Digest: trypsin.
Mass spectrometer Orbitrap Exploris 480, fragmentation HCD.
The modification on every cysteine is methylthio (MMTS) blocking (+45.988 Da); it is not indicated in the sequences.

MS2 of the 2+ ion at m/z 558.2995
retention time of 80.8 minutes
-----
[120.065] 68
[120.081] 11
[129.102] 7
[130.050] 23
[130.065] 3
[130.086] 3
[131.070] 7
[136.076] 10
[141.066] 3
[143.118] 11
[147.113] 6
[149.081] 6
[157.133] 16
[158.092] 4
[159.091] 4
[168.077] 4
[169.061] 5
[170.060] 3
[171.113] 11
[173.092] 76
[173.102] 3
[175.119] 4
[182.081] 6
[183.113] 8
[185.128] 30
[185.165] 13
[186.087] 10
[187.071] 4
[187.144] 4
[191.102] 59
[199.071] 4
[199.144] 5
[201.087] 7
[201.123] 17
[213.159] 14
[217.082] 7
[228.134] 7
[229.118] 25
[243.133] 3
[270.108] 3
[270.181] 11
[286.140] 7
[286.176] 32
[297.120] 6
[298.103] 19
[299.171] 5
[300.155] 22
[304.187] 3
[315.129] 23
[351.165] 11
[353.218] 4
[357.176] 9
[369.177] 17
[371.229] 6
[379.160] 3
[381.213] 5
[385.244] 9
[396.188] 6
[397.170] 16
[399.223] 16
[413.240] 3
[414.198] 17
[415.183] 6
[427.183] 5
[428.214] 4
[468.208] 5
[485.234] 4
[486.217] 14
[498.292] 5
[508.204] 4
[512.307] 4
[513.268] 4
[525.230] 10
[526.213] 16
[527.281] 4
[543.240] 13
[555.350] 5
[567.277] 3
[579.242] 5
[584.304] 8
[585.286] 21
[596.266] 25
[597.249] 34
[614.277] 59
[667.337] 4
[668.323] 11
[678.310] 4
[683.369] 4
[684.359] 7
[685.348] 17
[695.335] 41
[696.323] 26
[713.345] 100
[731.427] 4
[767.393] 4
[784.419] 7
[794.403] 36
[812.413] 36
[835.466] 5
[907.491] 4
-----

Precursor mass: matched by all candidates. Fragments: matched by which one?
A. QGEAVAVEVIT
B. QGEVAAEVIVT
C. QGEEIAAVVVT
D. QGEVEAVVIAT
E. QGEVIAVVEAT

D

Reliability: secure
Annotated peaks: 713.345 = b7; 173.092 = y2-H2O; 120.065 = y1; 191.102 = y2; 614.277 = b6; 695.335 = b7-H2O; 812.413 = b8; 794.403 = b8-H2O; 597.249 = b6-NH3; 286.176 = y3-H2O; 185.128 = internal IA; 696.323 = b7-NH3; 229.118 = internal EV; 596.266 = b6-H2O; 315.129 = b3; 300.155 = internal VEA; 298.103 = b3-NH3; 414.198 = b4; 685.348 = a7; 201.123 = internal EV-CO; 526.213 = b5-NH3; 157.133 = internal IA-CO; 397.170 = b4-NH3; 399.223 = internal VEAV; 213.159 = internal VI; 543.240 = b5; 185.165 = internal VI-CO; 171.113 = internal AV; 270.181 = internal AVV; 143.118 = internal AV-CO; 186.087 = b2; 525.230 = b5-H2O; 385.244 = y4-H2O; 784.419 = a8; 201.087 = internal EA; 286.140 = internal GEV; 396.188 = b4-H2O; 297.120 = b3-H2O; 415.183 = internal GEVE; 169.061 = b2-NH3; 555.350 = y6-H2O; 199.144 = internal VV; 158.092 = a2; 907.491 = b9-H2O; 187.071 = internal GE; 168.077 = b2-H2O; 304.187 = y3